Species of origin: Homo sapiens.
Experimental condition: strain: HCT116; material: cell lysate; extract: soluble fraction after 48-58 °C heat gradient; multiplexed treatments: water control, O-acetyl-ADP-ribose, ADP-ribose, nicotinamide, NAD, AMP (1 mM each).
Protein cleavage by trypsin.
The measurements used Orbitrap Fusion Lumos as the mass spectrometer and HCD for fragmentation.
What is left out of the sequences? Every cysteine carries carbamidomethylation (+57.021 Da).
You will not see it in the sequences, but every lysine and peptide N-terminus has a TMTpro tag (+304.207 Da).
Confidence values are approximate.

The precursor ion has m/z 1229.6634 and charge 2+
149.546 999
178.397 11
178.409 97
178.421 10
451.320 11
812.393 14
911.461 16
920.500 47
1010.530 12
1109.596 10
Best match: CFEAVVVTNTIPQEDK (fairly high, 90%)
Mass error: +2.1 ppm
From protein: Ribose-phosphate pyrophosphokinase 1 (PRPS1, P60891)
Location: 265-280
Species: Homo sapiens
Fragment matches: 451.32 y(1), 812.39 b(4), 911.46 b(5), 920.50 y(5), 1010.53 b(6), 1109.60 b(7)